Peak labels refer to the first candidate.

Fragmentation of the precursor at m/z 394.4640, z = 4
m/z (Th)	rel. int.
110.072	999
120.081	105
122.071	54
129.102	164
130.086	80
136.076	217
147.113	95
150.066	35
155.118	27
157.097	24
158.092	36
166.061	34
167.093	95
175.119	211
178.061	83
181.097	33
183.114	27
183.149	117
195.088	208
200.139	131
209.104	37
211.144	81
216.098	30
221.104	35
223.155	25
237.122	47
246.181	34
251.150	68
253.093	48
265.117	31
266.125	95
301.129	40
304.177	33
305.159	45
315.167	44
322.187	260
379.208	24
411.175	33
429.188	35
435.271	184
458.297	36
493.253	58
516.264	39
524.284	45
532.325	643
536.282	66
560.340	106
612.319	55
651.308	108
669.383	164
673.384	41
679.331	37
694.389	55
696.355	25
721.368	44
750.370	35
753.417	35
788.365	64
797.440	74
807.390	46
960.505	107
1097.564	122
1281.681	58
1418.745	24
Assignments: 175.12 -> y1 +R, 322.19 -> y2 +F, 435.27 -> y3 +I, 532.33 -> y4 +P, 669.38 -> y5 +H, 797.44 -> y6 +Q, 960.51 -> y7 +Y, 1097.56 -> y8 +H, 1281.68 -> y10 +AL, 1418.75 -> y11 +H, 157.10 -> b2 +VG, 158.09 -> y1-NH3, 304.18 -> y2-H2O, 305.16 -> y2-NH3, 129.10 -> a2, 167.09 -> int(GH-CO), 183.15 -> int(PI-CO), 195.09 -> int(GH), 209.10 -> int(HA), 211.14 -> int(PI), 223.16 -> int(LH-CO), 251.15 -> int(LH), 266.13 -> int(QH), 301.13 -> int(HY), 379.21 -> int(GHAL), 429.19 -> int(HYQ), 110.07 -> imm(H), 120.08 -> imm(F), 136.08 -> imm(Y)
What it could be:
#1 VGHALHYQHPIFR (confidence 99%)
Modifications: none | Elemental formula: C74H107N23O16 | Theoretical neutral mass: 1573.8266 Da | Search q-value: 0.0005

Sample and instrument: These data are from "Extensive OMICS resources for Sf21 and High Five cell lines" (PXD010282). Species in the dataset: Spodoptera frugiperda and Trichoplusia ni. Sample conditions: strain: Sf21; material: cells; extract: tryptic peptides, high pH reversed-phase prefractionated; method: MaxQuant Andromeda peak list, HCD FTMS. Proteolysis was carried out with trypsin. Fragments with a clear isotope pattern were recalculated as singly charged ions.